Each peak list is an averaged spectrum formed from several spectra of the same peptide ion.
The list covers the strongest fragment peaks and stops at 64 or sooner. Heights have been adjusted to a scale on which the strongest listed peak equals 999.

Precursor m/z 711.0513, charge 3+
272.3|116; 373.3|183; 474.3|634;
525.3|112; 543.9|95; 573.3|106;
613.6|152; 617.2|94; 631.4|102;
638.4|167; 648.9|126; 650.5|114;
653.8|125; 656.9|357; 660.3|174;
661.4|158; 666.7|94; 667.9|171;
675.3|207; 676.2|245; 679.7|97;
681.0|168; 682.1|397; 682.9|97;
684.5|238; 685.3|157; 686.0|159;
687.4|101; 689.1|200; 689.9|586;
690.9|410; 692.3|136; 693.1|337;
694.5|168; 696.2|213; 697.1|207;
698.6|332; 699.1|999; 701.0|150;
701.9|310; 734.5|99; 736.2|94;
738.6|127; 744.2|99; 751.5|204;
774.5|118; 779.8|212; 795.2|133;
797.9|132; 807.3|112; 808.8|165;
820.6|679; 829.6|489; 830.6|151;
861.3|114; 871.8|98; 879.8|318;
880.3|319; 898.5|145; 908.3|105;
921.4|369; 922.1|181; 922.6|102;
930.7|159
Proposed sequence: LGQLLLLFESDGANSVTTPR
Match probability: 0.99
Mods: none; Formula: C94H155N25O31; Calculated mass: 2130.1321 Da; Cleavages seen: 10 of 19; Source protein: Paired amphipathic helix protein pst3 (pst3, O74755); Protein's organism: Schizosaccharomyces pombe
Fragment ions:
  272.3 y2
  373.3 y3
  474.3 y4
  573.3 y5
  660.3 y6
  774.5 y7
  617.2 y12(2+)
  525.3 b5
  638.4 b6
  751.5 b7
  898.5 b8
  679.7 b13(2+)
  829.6 b16(2+)
  880.3 b17(2+)
  930.7 b18(2+)
  734.5 b7-NH3
  820.6 b16-H2O(2+)
  921.4 b18-H2O(2+)

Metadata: In terms of species, the sample is from Schizosaccharomyces pombe. How were the ions fragmented? By CID. Expect fragment mass errors of up to 0.5 m/z.